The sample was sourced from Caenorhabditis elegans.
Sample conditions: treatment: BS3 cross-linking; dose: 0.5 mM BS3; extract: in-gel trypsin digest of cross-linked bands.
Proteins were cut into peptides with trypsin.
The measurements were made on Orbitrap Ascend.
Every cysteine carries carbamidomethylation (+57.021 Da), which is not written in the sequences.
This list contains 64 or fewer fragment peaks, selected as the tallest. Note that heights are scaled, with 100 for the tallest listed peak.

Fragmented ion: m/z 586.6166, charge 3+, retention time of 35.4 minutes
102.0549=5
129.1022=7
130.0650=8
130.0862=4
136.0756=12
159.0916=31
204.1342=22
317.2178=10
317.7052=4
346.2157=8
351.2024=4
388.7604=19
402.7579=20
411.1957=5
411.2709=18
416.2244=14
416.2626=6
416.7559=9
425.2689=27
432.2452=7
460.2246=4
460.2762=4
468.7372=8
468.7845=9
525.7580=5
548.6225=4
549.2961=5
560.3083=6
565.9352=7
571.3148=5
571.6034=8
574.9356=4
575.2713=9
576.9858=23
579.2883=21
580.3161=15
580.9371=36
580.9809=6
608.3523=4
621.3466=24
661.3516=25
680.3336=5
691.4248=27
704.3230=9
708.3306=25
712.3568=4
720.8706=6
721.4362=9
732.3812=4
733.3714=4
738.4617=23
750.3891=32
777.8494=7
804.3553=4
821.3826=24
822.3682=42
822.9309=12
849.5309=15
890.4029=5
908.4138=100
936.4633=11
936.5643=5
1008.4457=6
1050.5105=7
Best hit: unknown
Neutral mass: 1756.828 Da